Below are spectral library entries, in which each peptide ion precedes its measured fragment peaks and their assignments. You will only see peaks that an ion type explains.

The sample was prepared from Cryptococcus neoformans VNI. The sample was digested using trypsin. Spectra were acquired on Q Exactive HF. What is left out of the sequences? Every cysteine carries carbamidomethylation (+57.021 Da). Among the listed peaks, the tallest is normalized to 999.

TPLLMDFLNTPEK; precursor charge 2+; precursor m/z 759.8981
70.066(298)(P immonium) 74.060(46)(a1) 84.081(30)(K-NH3 immonium) 86.097(885)(L/I immonium) 120.081(68)(F immonium)
129.102(64)(y1-H2O) 147.112(132)(y1) 171.112(390)(a2) 181.097(25)(b2-H2O) 183.149(117)(int PL-CO)
199.107(465)(b2) 199.180(178)(int LL-CO) 211.144(205)(int PL) 227.102(47)(int PE) 227.175(129)(int LL)
276.155(28)(y2) 294.181(102)(b3-H2O) 312.191(999)(b3) 324.228(165)(int PLL) 355.196(39)(y3-H2O)
373.207(496)(y3) 397.280(256)(a4) 407.264(123)(b4-H2O) 425.274(639)(b4) 455.269(46)(int PLLM)
474.254(149)(y4) 528.320(44)(a5) 538.306(50)(b5-H2O) 556.316(143)(b5) 570.292(40)(y5-H2O)
588.298(139)(y5) 671.342(79)(b6) 701.381(84)(y6) 709.369(94)(y12^2) 750.890(35)(prec-H2O^2)
751.388(46)(prec-NH3^2) 848.447(59)(y7) 963.475(67)(y8) 1094.506(34)(y9)
Confidence: 99%

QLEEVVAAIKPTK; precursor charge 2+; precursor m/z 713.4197
72.081(82)(V immonium) 74.061(229)(T immonium) 84.045(52)(E-H2O immonium) 86.097(197)(L/I immonium) 101.071(59)(a1)
102.055(76)(E immonium) 129.102(102)(y1-H2O) 147.113(103)(y1) 214.155(478)(a2) 224.139(43)(b2-H2O)
225.123(97)(b2-NH3) 241.082(36)(int EE-H2O) 242.150(466)(b2) 259.093(124)(int EE) 327.203(69)(y3-H2O)
345.213(624)(y3) 353.182(65)(b3-H2O) 354.166(98)(b3-NH3) 355.234(35)(int VAAI) 358.160(59)(int EEV)
371.192(174)(b3) 473.308(344)(y4) 482.226(75)(b4-H2O) 483.208(252)(b4-NH3) 500.235(126)(b4)
571.309(37)(a5) 581.292(60)(b5-H2O) 582.276(176)(b5-NH3) 586.392(136)(y5) 592.848(42)(y11^2)
599.303(193)(b5) 657.429(185)(y6) 681.347(53)(b6-NH3) 698.371(44)(b6) 704.413(676)(prec-H2O^2)
704.910(999)(prec-NH3^2) 728.466(261)(y7) 827.535(207)(y8)
Confidence: 99%

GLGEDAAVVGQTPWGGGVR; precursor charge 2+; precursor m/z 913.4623
70.066(340)(P immonium) 72.081(682)(V immonium) 86.097(999)(L/I immonium) 175.119(367)(y1) 228.134(302)(b3)
357.175(568)(b4) 388.227(323)(y4) 472.204(337)(b5) 543.239(469)(b6) 614.276(310)(b7)
695.332(605)(b8-H2O) 713.345(742)(b8) 728.380(451)(y7)
Confidence: 99%

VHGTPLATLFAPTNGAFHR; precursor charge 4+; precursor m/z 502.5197
70.066(999)(P immonium) 72.081(68)(V immonium) 74.061(152)(T immonium) 86.097(762)(L/I immonium) 87.056(34)(N immonium)
110.072(22)(H immonium) 120.081(271)(F immonium) 141.102(280)(int AP-CO) 169.097(254)(int AP) 171.113(49)(int TP-CO)
175.119(73)(y1) 183.149(41)(int PL-CO) 187.144(126)(int TL-CO) 191.118(98)(int FA-CO) 199.108(61)(int TP)
211.144(27)(int PL) 215.139(86)(int TL) 219.113(80)(int FA) 233.165(57)(int LF-CO) 237.135(71)(b2)
246.632(33)(b5^2) 261.160(56)(int LF) 312.177(30)(y2) 362.208(28)(int TLF) 380.211(83)(b8-H2O^2)
389.215(51)(b8^2) 395.203(78)(b4) 436.752(58)(b9-H2O^2) 441.222(41)(y8-H2O^2) 441.715(43)(y8-NH3^2)
450.227(475)(y8^2) 459.246(60)(y3) 468.245(23)(y13^3) 485.746(130)(y9^2) 492.256(38)(b5)
530.285(24)(y4) 545.804(21)(b11-H2O^2) 559.280(109)(y10^2) 587.302(56)(y5) 605.340(81)(b6)
676.376(52)(b7) 701.346(42)(y6) 759.415(55)(b8-H2O) 777.424(45)(b8) 802.392(24)(y7)
899.441(21)(y8)
Confidence: 99%